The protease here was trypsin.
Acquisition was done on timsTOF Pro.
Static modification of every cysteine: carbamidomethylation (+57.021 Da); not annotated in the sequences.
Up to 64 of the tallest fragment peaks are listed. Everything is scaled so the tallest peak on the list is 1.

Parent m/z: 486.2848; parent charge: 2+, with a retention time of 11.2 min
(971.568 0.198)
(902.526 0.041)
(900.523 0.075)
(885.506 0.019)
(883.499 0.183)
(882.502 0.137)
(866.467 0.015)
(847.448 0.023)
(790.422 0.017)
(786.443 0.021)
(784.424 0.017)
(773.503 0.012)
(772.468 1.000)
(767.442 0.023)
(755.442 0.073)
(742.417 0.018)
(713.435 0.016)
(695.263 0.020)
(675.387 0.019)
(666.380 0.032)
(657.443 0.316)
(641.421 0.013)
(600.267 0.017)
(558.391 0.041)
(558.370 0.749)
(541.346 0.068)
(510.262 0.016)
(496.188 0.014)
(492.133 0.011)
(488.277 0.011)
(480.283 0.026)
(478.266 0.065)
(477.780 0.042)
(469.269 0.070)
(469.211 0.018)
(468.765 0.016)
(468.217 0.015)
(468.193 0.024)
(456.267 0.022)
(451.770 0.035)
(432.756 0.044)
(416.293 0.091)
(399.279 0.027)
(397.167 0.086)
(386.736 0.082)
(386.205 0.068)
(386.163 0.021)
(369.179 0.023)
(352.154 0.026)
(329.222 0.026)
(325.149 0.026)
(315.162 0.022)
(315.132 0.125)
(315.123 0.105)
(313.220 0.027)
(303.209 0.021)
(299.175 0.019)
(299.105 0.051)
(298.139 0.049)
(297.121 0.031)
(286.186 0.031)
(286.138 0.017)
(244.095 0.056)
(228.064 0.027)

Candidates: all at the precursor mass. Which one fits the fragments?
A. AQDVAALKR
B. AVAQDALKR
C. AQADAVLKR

A (AQDVAALKR).

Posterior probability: 99%
Peak identities: 286.138 [int DVA]; 286.186 [y(2)-NH3]; 297.121 [b(3)-H2O]; 303.209 [y(2)]; 313.220 [int ALK]; 315.132 [b(3)]; 329.222 [y(6)^2+]; 386.736 [y(7)^2+]; 397.167 [b(4)-NH3]; 399.279 [y(3)-NH3]; 416.293 [y(3)]; 468.217 [b(5)-NH3]; 477.780 [p-NH3^2+]; 541.346 [y(5)-NH3]; 558.370 [y(5)]; 657.443 [y(6)]; 755.442 [y(7)-NH3]; 772.468 [y(7)]; 882.502 [y(8)-H2O]; 883.499 [y(8)-NH3]; 900.523 [y(8)]